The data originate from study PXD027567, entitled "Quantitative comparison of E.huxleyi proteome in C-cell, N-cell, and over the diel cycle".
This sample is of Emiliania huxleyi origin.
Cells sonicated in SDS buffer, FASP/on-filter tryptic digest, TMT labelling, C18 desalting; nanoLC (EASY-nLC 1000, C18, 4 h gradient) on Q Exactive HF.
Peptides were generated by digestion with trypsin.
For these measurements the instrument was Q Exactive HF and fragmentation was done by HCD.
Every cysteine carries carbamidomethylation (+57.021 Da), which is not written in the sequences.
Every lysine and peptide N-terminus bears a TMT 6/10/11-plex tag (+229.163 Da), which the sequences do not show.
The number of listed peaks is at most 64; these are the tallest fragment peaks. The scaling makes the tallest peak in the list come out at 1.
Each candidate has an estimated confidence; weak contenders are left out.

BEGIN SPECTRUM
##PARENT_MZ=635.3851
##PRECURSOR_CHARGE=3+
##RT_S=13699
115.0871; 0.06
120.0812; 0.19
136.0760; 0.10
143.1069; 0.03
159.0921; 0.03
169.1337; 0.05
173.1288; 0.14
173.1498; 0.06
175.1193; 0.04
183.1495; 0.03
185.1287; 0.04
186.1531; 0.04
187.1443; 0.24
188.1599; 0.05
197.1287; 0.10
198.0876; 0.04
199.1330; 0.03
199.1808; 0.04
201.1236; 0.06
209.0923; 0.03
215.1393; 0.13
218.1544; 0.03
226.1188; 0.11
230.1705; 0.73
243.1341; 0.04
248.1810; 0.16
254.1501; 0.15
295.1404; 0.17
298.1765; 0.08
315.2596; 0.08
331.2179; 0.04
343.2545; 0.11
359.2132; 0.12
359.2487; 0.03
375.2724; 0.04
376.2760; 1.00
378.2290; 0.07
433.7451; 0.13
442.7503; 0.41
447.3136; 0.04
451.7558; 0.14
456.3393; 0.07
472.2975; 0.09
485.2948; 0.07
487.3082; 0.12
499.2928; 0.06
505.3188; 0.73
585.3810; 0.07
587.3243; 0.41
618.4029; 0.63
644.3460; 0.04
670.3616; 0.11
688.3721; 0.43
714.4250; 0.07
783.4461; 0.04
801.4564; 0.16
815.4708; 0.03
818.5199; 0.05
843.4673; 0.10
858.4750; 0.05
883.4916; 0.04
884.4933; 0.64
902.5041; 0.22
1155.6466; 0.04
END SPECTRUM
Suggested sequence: EIDTLTIASILEK (0.99)
Elemental formula: C80[13C]8H152N16[15N]2O27
Monoisotopic mass: 1903.1283 Da
Share of listed intensity explained: 67%
Protein's organism: Emiliania huxleyi
Observed mass: 1903.133 Da
Cleavage: one end was not made by the enzyme
Order taken from the database: I7-A8, S9-I10
Labelled peaks: int SI-28 173.1288, int IA 185.1287, int TL-28 187.1443, int TL-18 197.1287, int SI 201.1236, int TL 215.1393, whole tag 230.1705, int LE 243.1341, a1 331.2179, b1 359.2132, y1-17 359.2487, y1 376.2760, b2 472.2975, y2-18 487.3082, y2 505.3188, b3 587.3243, y3 618.4029, b4-18 670.3616, b4 688.3721, b5-18 783.4461, b5 801.4564, y5 818.5199, b6-18 884.4933, b6 902.5041, b9-18 1155.6466